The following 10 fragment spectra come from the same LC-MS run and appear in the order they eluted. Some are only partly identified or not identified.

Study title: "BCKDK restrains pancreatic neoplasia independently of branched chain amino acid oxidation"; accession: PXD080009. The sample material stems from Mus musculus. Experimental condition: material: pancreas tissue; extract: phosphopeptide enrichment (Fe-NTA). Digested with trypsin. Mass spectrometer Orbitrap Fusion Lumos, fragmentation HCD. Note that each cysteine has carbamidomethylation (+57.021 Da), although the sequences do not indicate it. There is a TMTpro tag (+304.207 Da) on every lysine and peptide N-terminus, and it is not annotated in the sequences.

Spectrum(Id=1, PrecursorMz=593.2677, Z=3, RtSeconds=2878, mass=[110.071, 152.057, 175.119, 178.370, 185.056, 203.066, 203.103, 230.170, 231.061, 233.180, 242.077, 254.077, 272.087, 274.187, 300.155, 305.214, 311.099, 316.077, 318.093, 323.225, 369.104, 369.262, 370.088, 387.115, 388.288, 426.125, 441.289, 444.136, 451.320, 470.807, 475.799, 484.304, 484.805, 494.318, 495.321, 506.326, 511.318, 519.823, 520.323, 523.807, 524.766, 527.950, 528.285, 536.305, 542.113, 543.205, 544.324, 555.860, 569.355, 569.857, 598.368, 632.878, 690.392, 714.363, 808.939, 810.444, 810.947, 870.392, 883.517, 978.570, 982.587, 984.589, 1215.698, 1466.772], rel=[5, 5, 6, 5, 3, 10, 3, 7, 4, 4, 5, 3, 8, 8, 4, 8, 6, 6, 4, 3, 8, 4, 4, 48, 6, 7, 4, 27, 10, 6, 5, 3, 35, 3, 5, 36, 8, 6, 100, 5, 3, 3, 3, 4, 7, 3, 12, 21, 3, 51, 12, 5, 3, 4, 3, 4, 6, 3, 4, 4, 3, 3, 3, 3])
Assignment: KGSSAVGS[+79.9663]DS[+79.9663]D
Match confidence: 0.99
Close rivals: none close
Peak annotations:
- b1²⁺, 369.26
- b3²⁺, 441.29
- b4²⁺, 484.81
- b5²⁺, 520.32
- b6²⁺, 569.86
- b7²⁺, 598.37
- y2-H3PO4, 203.07
- y3-H3PO4, 318.09
- y5-H3PO4, 542.11
- b4-H2O²⁺, 475.80
- b5-H2O²⁺, 511.32
- b8-H3PO4²⁺, 632.88
- b9-H3PO4²⁺, 690.39
- intact tag, 305.21

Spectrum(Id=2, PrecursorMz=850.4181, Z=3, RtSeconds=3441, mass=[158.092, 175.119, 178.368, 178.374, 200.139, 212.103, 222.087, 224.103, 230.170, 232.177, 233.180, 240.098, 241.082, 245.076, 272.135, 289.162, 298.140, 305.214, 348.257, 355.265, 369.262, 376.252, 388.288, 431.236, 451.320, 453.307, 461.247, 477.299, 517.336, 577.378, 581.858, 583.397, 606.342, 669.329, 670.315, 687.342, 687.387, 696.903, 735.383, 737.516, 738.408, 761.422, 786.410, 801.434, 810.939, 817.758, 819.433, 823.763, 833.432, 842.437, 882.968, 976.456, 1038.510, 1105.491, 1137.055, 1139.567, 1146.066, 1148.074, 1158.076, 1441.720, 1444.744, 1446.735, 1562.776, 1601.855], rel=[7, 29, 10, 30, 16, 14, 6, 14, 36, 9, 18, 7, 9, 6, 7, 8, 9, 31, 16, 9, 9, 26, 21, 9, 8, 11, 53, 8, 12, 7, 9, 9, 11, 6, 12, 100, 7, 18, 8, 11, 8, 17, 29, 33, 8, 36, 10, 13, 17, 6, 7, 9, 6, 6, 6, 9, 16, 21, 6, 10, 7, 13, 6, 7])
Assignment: ATEEDGS[+79.9663]EQKVPEATNR
Match confidence: 0.99
Close rivals: none close
Peak annotations:
- y1, 175.12
- y2, 289.16
- y4, 461.25
- y6, 687.34
- y7, 786.41
- y10²⁺, 738.41
- b1, 376.25
- b2, 477.30
- b3, 606.34
- b4, 735.38
- y1-NH3, 158.09
- y2-NH3, 272.14
- y6-H2O, 669.33
- y6-NH3, 670.32
- y12-H3PO4, 1601.86
- y12-H3PO4²⁺, 801.43
- y16-H3PO4²⁺, 1038.51
- b7-H3PO4, 976.46
- b8-H3PO4, 1105.49
- b10-H3PO4²⁺, 833.43
- b11-H3PO4²⁺, 882.97
- a1, 348.26
- prec-H3PO4³⁺, 817.76
- internal-ED, 245.08
- internal-PEA, 298.14
- intact tag, 305.21

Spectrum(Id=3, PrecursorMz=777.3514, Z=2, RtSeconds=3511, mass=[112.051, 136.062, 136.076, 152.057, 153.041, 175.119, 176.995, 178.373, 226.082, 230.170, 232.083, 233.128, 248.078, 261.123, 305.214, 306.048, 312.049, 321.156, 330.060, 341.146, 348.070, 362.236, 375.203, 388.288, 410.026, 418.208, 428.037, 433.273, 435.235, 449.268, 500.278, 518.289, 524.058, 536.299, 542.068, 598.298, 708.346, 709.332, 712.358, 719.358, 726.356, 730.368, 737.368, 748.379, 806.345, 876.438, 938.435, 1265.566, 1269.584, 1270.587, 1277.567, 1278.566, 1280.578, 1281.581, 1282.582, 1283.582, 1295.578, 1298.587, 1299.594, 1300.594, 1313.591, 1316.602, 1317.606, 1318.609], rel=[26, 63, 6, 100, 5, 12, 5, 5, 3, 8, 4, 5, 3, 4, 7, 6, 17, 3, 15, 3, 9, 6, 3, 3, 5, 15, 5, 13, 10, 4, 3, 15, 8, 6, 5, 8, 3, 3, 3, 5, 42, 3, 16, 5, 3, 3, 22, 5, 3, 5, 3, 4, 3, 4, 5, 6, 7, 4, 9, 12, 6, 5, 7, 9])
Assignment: GSS[+79.9663]PDQYPYR
Match confidence: 0.99
Close rivals: none close
Peak annotations:
- y1, 175.12
- y3, 435.24
- y4, 598.30
- y5, 726.36
- y7, 938.44
- b1, 362.24
- b2, 449.27
- y2-NH3, 321.16
- y3-NH3, 418.21
- y5-NH3, 709.33
- b3-H3PO4, 518.29
- b5-H3PO4, 730.37
- internal-PDQ, 341.15
- imm(Y), 136.08
- intact tag, 305.21

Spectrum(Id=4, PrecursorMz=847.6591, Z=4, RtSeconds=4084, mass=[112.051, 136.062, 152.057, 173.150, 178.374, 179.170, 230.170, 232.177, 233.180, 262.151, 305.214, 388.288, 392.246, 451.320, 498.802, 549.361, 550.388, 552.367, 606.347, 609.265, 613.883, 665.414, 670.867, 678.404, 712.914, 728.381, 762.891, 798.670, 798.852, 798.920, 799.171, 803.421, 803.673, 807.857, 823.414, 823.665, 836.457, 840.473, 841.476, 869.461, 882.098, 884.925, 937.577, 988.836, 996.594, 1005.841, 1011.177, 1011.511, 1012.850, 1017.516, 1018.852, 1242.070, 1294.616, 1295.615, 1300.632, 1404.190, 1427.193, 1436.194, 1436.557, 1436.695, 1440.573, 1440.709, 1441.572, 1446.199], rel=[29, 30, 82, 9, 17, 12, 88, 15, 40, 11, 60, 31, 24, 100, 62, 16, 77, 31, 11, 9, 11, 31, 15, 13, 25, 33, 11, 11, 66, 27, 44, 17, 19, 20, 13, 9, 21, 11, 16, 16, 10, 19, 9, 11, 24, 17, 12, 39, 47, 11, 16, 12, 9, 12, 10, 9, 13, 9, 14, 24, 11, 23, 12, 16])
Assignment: SGKNSQEDS[+79.9663]EDS[+79.9663]EEKDVK
Match confidence: 0.40
Close rivals: SGKNS[+79.9663]QEDSEDS[+79.9663]EEKDVK [0.40]
Peak annotations (best match):
- y1, 451.32
- y2, 550.39
- y3, 665.41
- y4²⁺, 549.36
- y5²⁺, 613.88
- y6²⁺, 678.40
- b1, 392.25
- y7-H3PO4²⁺, 712.91
- intact tag, 305.21

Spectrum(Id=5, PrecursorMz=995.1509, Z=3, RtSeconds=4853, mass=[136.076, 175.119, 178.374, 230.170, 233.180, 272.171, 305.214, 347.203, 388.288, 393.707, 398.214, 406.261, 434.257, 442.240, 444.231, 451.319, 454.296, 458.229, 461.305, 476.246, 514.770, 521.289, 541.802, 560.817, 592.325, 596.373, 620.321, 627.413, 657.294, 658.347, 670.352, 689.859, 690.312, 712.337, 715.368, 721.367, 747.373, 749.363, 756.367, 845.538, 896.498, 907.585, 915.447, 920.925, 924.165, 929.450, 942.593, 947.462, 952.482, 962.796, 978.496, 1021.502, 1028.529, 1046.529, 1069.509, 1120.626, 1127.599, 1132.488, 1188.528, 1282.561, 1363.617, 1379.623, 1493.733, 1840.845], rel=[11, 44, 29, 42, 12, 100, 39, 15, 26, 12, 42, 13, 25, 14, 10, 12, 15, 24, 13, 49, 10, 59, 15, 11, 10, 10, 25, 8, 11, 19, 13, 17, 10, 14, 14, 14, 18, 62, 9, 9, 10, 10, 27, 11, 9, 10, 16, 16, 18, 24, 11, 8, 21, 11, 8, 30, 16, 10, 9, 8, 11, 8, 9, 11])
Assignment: TDHGAEIVYKS[+79.9663]PVVSGDTS[+79.9663]PR
Match confidence: 0.80
Close rivals: TDHGAEIVYKSPVVS[+79.9663]GDTS[+79.9663]PR [0.10]
Peak annotations (best match):
- y1, 175.12
- y2, 272.17
- b1, 406.26
- b2, 521.29
- b3, 658.35
- b4, 715.37
- b5²⁺, 393.71
- b6, 915.45
- b6²⁺, 458.23
- b7, 1028.53
- b7²⁺, 514.77
- b8, 1127.60
- y4-H3PO4, 442.24
- b11-H3PO4²⁺, 896.50
- imm(Y), 136.08
- intact tag, 305.21

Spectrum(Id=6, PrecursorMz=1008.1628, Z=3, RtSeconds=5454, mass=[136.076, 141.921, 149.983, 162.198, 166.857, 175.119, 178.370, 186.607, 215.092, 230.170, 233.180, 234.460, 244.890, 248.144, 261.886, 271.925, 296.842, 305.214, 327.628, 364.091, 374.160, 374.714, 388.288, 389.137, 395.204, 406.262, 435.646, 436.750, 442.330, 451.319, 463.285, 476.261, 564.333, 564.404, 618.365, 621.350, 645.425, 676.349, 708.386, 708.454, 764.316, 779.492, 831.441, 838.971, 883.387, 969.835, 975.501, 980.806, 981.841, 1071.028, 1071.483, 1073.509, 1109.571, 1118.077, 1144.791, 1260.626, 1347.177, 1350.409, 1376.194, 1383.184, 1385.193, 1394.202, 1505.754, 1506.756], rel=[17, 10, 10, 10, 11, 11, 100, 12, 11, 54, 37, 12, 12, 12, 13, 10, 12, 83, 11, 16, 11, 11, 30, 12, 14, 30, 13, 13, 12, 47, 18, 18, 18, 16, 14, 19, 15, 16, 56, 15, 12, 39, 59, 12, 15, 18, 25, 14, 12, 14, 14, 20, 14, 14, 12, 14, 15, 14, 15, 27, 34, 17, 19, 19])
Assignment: TGTGSPFAGNS[+79.9663]PAREGEQDAGSLK
Match confidence: 0.75
Close rivals: TGTGS[+79.9663]PFAGNSPAREGEQDAGSLK [0.10]
Peak annotations (best match):
- y1, 451.32
- y2, 564.40
- y4, 708.45
- y5, 779.49
- y13²⁺, 831.44
- b1, 406.26
- b2, 463.29
- b3, 564.33
- b4, 621.35
- b5, 708.39
- b19-H3PO4²⁺, 1073.51
- prec-H3PO4³⁺, 975.50
- intact tag, 305.21

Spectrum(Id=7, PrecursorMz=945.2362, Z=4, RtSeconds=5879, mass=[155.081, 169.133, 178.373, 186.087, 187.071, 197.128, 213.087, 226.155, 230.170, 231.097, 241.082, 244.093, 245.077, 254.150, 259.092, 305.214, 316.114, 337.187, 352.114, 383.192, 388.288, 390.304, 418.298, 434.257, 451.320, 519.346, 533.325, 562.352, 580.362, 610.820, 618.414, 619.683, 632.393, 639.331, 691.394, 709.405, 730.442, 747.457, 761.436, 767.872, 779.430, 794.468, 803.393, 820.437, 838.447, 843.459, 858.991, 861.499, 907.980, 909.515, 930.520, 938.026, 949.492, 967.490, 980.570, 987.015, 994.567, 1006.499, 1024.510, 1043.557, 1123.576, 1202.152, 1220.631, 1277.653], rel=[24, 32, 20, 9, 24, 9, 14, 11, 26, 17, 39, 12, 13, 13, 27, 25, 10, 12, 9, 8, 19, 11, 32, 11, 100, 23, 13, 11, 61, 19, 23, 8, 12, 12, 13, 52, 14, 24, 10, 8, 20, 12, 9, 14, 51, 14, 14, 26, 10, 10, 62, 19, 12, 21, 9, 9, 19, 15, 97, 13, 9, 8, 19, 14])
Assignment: LTVENS[+79.9663]PKQETGITEGQGPVGEEEEK
Match confidence: 0.99
Close rivals: none close
Peak annotations:
- y1, 451.32
- y2, 580.36
- y3, 709.41
- y4, 838.45
- y5, 967.49
- y6, 1024.51
- y7, 1123.58
- y8, 1220.63
- y8²⁺, 610.82
- y9, 1277.65
- y9²⁺, 639.33
- b1, 418.30
- b2, 519.35
- b3, 618.41
- b4, 747.46
- b5, 861.50
- b8²⁺, 779.43
- b9²⁺, 843.46
- b10²⁺, 907.98
- b12²⁺, 987.02
- b13²⁺, 1043.56
- y2-H2O, 562.35
- y3-H2O, 691.39
- y4-H2O, 820.44
- y6-H2O, 1006.50
- b6-H3PO4, 930.52
- b8-H3PO4²⁺, 730.44
- b9-H3PO4²⁺, 794.47
- b10-H3PO4²⁺, 858.99
- b11-H3PO4²⁺, 909.52
- b12-H3PO4²⁺, 938.03
- b13-H3PO4²⁺, 994.57
- b17-H3PO4²⁺, 1202.15
- a1, 390.30
- internal-GP, 155.08
- internal-PV-CO, 169.13
- internal-GQ, 186.09
- internal-EG, 187.07
- internal-PV, 197.13
- internal-ET-H2O, 213.09
- internal-ET, 231.10
- internal-EE-H2O, 241.08
- internal-EN, 244.09
- internal-GPV, 254.15
- internal-EE, 259.09
- internal-GEE, 316.11
- internal-PVGE, 383.19
- intact tag, 305.21

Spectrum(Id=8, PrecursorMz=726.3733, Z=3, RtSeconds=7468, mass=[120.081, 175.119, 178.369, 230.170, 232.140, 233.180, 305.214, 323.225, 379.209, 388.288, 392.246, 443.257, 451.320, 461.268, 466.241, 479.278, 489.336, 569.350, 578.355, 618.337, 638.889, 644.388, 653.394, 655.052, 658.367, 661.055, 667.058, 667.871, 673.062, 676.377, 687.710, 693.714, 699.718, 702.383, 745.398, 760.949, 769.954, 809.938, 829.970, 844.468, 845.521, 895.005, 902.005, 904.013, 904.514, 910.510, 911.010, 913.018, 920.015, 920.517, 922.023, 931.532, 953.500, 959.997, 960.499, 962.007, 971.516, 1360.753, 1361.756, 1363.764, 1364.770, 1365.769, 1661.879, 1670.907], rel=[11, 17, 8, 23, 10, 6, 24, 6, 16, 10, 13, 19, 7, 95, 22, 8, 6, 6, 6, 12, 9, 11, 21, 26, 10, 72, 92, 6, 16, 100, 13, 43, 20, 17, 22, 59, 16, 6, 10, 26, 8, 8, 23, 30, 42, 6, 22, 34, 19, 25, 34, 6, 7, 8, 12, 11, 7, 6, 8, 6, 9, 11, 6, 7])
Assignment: SS[+79.9663]PFKVS[+79.9663]PLSFGR
Match confidence: 0.99
Close rivals: none close
Peak annotations:
- y1, 175.12
- y2, 232.14
- y3, 379.21
- y4, 466.24
- y6, 676.38
- y11²⁺, 809.94
- b1, 392.25
- b5²⁺, 618.34
- b6²⁺, 667.87
- y6-H2O, 658.37
- y7-H3PO4, 745.40
- y8-H3PO4, 844.47
- y9-H3PO4²⁺, 638.89
- y11-H3PO4²⁺, 760.95
- b2-H3PO4, 461.27
- b5-H3PO4²⁺, 569.35
- b7-H3PO4²⁺, 702.38
- prec-H3PO4³⁺, 693.71
- imm(F), 120.08
- intact tag, 305.21

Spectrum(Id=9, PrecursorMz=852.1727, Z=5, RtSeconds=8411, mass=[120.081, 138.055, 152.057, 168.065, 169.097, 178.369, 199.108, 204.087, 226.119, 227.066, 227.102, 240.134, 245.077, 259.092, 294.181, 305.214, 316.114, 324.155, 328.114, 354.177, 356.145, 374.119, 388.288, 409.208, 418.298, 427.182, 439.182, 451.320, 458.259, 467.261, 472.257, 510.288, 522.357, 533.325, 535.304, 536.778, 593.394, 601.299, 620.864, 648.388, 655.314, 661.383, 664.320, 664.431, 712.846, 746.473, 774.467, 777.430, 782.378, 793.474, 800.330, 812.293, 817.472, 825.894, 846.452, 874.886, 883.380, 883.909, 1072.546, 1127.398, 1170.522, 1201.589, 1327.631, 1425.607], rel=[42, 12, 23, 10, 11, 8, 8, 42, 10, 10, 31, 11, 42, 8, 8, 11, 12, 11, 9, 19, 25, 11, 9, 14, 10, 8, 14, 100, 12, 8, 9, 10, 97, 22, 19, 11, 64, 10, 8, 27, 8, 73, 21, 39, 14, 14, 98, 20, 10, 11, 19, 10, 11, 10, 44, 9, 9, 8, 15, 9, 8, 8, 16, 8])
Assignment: TELES[+79.9663]PEES[+79.9663]GPPEDEEDAEDFVIDGGPEEAAAK
Match confidence: 0.90
Close rivals: none close
Peak annotations:
- y1, 451.32
- y2, 522.36
- y3, 593.39
- y4, 664.43
- y5, 793.47
- y7²⁺, 510.29
- b2, 535.30
- b3, 648.39
- b4, 777.43
- b7, 1170.52
- b5-H3PO4, 846.45
- b7-H3PO4, 1072.55
- b8-H3PO4, 1201.59
- b10-H3PO4, 1425.61
- internal-EDA, 316.11
- internal-PPE, 324.16
- internal-PEE, 356.15
- internal-EDE, 374.12
- internal-PEEA, 427.18
- internal-PPED, 439.18
- imm(F), 120.08
- intact tag, 305.21

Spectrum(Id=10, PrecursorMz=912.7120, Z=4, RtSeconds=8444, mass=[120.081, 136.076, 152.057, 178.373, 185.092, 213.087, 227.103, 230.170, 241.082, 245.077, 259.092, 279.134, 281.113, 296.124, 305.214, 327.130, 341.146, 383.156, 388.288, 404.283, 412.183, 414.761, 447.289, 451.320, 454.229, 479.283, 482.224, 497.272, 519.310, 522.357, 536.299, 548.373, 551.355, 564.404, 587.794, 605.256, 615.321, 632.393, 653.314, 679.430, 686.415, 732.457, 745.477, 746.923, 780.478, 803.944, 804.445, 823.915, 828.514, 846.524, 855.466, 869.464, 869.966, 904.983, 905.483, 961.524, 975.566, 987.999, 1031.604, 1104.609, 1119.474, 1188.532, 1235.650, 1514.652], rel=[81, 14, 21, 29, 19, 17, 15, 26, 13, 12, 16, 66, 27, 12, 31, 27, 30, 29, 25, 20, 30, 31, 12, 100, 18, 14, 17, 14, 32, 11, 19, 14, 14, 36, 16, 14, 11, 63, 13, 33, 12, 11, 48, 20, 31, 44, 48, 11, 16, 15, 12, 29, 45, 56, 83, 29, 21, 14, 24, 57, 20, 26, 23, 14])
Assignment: KHNLFEDNMALPSESVS[+79.9663]S[+79.9663]LTDLK
Match confidence: 0.25
Close rivals: KHNLFEDNMALPSES[+79.9663]VS[+79.9663]SLTDLK [0.20]; KHNLFEDNMALPSES[+79.9663]VSS[+79.9663]LTDLK [0.20]; KHNLFEDNMALPS[+79.9663]ESVS[+79.9663]SLTDLK [0.15]
Peak annotations (best match):
- y1, 451.32
- y2, 564.40
- y3, 679.43
- y4, 780.48
- y5²⁺, 447.29
- b4²⁺, 551.36
- b7²⁺, 746.92
- b8²⁺, 803.94
- b8³⁺, 536.30
- b9²⁺, 869.46
- b10²⁺, 904.98
- b11²⁺, 961.52
- imm(F), 120.08
- intact tag, 305.21
- b8²⁺ iso1, 804.45
- b9²⁺ iso1, 869.97
- b10²⁺ iso1, 905.48